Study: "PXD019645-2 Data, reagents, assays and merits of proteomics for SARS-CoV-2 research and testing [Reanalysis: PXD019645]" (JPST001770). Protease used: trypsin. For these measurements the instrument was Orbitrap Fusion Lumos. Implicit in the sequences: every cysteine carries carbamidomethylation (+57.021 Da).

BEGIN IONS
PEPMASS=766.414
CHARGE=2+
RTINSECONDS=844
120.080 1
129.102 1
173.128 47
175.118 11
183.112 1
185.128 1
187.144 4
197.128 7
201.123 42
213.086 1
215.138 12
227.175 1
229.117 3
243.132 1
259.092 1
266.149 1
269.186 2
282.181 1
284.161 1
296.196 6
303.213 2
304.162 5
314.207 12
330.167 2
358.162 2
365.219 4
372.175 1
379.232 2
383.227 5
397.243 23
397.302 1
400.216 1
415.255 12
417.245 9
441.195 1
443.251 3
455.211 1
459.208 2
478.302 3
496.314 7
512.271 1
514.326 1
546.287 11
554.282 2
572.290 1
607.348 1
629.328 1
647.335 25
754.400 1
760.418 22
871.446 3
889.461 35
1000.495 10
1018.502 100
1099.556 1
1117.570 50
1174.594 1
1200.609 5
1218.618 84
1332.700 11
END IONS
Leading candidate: SIITVEELTEIER - very high
Mods: none
Share of listed intensity explained: 92%
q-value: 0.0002
Residues the ladder does not order: S1-I2
What each peak is:
| m/z | ion |
|---|---|
| 1018.502 | y8 |
| 1218.618 | y10 |
| 1117.570 | y9 |
| 173.128 | a2 |
| 201.123 | b2 |
| 889.461 | y7 |
| 647.335 | y5 |
| 397.243 | b4-H2O |
| 760.418 | y6 |
| 314.207 | b3 |
| 215.138 | internal-IT |
| 415.255 | b4 |
| 175.118 | y1 |
| 546.287 | y4 |
| 1000.495 | y8-H2O |
| 417.245 | y3 |
| 197.128 | internal-IT-H2O |
| 496.314 | b5-H2O |
| 296.196 | b3-H2O |
| 1200.609 | y10-H2O |
| 304.162 | y2 |
| 187.144 | internal-IT-CO |
| 229.117 | internal-VE |
| 871.446 | y7-H2O |
| 443.251 | internal-ITVE |
| 330.167 | internal-TVE |
| 358.162 | internal-VEE |
| 459.208 | internal-TVEE |
| 1099.556 | y9-H2O |
| 259.092 | internal-EE |
| 372.175 | internal-EEL |
| 514.326 | b5 |
| 754.400 | b7-H2O |
| 400.216 | y3-NH3 |
| 227.175 | internal-II |
| 243.132 | internal-EL |
| 629.328 | y5-H2O |
| 183.112 | b2-H2O |